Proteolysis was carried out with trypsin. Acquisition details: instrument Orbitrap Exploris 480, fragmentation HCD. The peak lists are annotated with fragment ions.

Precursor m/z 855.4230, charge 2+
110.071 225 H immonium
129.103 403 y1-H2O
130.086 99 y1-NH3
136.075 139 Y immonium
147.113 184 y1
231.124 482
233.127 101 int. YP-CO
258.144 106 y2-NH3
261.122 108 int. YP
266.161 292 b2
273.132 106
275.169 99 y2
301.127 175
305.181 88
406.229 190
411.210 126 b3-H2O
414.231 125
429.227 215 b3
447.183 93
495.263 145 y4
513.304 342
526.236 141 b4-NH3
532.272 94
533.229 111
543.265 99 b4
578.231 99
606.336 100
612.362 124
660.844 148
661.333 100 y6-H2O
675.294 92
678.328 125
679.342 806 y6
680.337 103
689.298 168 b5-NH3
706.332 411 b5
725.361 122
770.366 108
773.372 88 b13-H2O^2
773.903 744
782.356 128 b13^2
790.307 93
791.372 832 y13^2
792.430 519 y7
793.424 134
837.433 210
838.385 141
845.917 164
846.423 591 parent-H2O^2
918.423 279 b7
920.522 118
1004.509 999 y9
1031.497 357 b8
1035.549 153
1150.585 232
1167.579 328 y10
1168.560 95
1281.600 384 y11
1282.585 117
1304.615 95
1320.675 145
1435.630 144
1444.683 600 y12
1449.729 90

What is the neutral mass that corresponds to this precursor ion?
Neutral mass: 1708.831 Da; formula: (m/z − 1.00728) × 2.

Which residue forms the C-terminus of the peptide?
Lysine, symbol K.

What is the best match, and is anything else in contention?
* KHYNYPDLPSGYQK - near certain, 99%